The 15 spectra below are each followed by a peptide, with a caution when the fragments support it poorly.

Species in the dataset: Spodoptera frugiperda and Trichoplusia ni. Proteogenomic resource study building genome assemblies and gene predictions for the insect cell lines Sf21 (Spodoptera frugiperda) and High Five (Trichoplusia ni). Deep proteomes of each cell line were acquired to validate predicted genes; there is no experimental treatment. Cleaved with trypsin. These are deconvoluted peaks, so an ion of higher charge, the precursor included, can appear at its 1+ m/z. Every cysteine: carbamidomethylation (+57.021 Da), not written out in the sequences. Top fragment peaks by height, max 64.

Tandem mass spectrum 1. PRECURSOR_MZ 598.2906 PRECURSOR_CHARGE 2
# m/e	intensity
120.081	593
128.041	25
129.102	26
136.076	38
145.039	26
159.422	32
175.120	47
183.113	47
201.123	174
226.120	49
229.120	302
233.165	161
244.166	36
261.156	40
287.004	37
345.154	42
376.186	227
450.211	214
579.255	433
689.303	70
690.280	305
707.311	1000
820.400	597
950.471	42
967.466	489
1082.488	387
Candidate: no reliable match

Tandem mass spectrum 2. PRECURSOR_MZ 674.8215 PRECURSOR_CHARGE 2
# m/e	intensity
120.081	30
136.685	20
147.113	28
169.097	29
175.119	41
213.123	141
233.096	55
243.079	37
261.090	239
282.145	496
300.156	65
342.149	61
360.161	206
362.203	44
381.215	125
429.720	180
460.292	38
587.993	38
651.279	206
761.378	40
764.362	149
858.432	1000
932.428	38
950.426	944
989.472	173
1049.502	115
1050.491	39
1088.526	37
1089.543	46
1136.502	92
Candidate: (ac)-AVSVGEICENTK 95%
Elemental formula: C55H93N15O22S
Bonds covered: 7 of 11
Assignments: 147.113 [y1]; 213.123 [b2]; 282.145 [b3-H2O]; 300.156 [b3]; 362.203 [y3]; 381.215 [b4-H2O]; 651.279 [y5]; 764.362 [y6]; 950.426 [y8]; 1049.502 [y9]

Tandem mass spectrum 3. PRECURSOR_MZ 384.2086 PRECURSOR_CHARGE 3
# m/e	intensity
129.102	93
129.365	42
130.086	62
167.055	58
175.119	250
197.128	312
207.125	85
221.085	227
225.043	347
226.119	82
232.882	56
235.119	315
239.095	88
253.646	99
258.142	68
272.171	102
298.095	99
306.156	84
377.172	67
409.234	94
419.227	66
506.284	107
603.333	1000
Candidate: ELAPHPPPHR 90%
Elemental formula: C52H79N17O13
Bonds covered: 5 of 9
Assignments: 175.119 [y1]; 207.125 [internal PH-CO]; 235.119 [internal PH]; 253.646 [y4++]; 306.156 [internal APH]; 409.234 [y3]; 419.227 [y7++]; 506.284 [y4]; 603.333 [y5]

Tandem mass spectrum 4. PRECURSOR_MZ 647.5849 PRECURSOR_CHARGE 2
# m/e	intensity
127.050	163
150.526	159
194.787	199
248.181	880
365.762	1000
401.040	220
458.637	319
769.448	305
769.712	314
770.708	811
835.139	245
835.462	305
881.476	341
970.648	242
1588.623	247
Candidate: unidentified

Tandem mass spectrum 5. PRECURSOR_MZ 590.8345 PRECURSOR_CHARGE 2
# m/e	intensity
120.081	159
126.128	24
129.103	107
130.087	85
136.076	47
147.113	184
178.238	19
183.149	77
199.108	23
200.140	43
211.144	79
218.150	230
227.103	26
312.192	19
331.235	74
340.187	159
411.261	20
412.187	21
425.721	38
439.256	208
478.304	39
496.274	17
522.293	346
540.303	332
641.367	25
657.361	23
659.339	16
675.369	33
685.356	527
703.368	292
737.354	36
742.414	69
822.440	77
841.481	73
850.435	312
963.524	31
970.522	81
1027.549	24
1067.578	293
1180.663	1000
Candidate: unidentified

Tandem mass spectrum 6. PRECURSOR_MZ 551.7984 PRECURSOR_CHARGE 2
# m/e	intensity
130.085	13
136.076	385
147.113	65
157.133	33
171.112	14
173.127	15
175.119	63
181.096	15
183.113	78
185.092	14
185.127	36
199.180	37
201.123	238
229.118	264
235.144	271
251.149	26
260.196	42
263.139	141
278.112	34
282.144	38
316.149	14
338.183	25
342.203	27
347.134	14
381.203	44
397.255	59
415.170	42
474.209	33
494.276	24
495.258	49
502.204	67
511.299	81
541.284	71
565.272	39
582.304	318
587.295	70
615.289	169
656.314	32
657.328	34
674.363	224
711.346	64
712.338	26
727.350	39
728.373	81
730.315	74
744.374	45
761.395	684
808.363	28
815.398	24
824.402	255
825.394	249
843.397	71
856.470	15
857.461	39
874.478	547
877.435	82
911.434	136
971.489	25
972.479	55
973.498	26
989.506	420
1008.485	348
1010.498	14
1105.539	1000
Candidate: IDLSYNLHK 85%; else IDLSYNHLK 15%
Elemental formula: C50H79N13O15
Bonds covered: 7 of 8
Assignments (first sequence): 130.085 [y1-NH3]; 136.076 [Y immonium]; 147.113 [y1]; 201.123 [a2]; 229.118 [b2]; 251.149 [internal LH]; 278.112 [internal YN]; 316.149 [internal DLS]; 342.203 [b3]; 381.203 [y6++]; 397.255 [y3]; 494.276 [y4-NH3]; 495.258 [y8++]; 511.299 [y4]; 674.363 [y5]; 744.374 [y6-NH3]; 761.395 [y6]; 856.470 [y7-H2O]; 874.478 [y7]; 971.489 [y8-H2O]; 972.479 [y8-NH3]; 989.506 [y8]

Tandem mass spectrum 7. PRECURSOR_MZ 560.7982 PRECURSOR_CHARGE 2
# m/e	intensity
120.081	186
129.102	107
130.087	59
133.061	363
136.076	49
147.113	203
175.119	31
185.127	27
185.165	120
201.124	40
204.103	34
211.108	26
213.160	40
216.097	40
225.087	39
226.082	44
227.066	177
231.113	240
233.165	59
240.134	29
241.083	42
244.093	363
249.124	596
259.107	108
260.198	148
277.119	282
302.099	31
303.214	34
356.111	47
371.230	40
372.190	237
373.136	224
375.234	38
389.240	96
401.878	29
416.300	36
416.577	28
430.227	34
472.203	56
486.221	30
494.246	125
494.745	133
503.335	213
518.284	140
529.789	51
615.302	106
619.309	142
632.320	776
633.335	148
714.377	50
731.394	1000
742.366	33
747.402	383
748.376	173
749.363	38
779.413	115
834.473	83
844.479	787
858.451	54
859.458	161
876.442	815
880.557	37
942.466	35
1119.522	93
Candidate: EFLVNEELK 99%
Elemental formula: C51H81N11O17
Bonds covered: 7 of 8
Assignments: 120.081 [F immonium]; 129.102 [y1-H2O]; 130.087 [y1-NH3]; 147.113 [y1]; 185.165 [internal LV-CO]; 213.160 [internal LV]; 216.097 [internal NE-CO]; 226.082 [internal NE-H2O]; 244.093 [internal NE]; 249.124 [a2]; 259.107 [b2-H2O]; 260.198 [y2]; 277.119 [b2]; 371.230 [y3-H2O]; 372.190 [b3-H2O]; 373.136 [internal NEE]; 389.240 [y3]; 472.203 [internal VNEE]; 486.221 [internal NEEL]; 518.284 [y4]; 615.302 [y5-NH3]; 632.320 [y5]; 731.394 [y6]; 844.479 [y7]

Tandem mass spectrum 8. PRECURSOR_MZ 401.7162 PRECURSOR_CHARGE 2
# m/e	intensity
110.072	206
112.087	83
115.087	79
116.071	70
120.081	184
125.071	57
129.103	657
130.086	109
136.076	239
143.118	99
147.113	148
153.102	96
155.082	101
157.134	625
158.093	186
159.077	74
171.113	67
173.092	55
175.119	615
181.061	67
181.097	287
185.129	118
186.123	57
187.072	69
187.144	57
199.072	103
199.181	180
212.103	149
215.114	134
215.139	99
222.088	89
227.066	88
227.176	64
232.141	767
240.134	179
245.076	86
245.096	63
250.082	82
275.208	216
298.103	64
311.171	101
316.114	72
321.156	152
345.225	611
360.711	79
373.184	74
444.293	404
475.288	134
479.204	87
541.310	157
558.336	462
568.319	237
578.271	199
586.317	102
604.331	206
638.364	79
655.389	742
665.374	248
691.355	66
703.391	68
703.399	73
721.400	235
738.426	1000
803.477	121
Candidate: M(ox)PNVLGR 98%
Elemental formula: C33H59N11O10S
Bonds covered: 6 of 6
Assignments: 112.087 [R-NH3 immonium]; 158.093 [y1-NH3]; 175.119 [y1]; 181.097 [b2-CH4SO]; 215.114 [y2-NH3]; 232.141 [y2]; 245.096 [b2]; 311.171 [internal PNV]; 345.225 [y3]; 444.293 [y4]; 541.310 [y5-NH3]; 558.336 [y5]; 638.364 [y6-NH3]; 655.389 [y6]

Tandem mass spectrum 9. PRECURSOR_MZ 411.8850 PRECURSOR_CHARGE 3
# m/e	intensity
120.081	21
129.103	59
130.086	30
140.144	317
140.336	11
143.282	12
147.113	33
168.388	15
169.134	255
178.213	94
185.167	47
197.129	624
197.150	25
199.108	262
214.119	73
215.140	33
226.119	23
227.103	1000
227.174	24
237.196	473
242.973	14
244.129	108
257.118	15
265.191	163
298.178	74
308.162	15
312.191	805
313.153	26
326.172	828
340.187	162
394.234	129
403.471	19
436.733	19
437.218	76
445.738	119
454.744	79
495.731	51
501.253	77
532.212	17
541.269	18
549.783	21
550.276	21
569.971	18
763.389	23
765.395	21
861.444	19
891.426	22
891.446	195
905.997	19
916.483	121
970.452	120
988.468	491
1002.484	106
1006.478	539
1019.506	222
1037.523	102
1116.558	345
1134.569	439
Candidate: no reliable match

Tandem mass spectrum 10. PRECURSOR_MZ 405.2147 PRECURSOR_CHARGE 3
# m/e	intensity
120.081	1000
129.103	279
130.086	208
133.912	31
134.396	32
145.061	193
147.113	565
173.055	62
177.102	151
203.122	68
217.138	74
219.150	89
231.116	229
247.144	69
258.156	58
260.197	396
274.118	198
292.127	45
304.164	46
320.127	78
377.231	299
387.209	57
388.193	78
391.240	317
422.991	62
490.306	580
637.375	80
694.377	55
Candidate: no reliable match

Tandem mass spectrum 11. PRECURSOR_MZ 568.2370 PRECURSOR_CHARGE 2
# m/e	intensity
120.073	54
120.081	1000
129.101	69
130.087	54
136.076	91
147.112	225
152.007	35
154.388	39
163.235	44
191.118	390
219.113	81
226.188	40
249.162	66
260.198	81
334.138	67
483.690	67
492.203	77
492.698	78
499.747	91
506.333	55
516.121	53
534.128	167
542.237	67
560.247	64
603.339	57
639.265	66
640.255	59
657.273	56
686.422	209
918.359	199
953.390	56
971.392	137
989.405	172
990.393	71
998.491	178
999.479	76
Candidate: no reliable match

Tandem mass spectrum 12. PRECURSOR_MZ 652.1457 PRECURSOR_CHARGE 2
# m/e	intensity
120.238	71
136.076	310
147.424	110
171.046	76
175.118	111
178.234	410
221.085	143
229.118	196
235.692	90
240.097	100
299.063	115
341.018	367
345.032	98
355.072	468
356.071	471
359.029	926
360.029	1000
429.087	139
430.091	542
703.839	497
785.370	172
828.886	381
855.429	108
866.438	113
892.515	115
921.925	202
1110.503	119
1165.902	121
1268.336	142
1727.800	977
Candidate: no reliable match

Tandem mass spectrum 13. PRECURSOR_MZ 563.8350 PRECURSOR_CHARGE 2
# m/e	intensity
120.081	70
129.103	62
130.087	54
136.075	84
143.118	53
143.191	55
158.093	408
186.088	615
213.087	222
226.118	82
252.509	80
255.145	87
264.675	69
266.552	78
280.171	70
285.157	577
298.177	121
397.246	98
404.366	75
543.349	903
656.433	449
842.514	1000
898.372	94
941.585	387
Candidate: NAVWLPSLVK 90%
Elemental formula: C54H87N13O13
Bonds covered: 4 of 9
Assignments: 129.103 [y1-H2O]; 130.087 [y1-NH3]; 158.093 [a2]; 186.088 [b2]; 285.157 [b3]; 298.177 [internal LPS]; 397.246 [internal PSLV]; 543.349 [y5]; 656.433 [y6]; 842.514 [y7]; 941.585 [y8]

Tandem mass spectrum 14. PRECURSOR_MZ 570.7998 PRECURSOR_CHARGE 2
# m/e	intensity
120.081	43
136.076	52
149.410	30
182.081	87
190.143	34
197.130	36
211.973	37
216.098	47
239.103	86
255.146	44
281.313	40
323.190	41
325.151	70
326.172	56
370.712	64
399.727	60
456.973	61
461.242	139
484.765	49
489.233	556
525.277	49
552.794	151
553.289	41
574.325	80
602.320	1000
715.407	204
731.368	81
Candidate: no reliable match

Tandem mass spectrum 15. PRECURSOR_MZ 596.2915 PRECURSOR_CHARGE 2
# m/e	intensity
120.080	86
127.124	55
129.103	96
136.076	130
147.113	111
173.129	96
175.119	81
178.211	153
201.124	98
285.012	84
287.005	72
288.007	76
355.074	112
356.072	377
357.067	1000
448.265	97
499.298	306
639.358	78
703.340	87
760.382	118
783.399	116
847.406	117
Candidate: no peptide assigned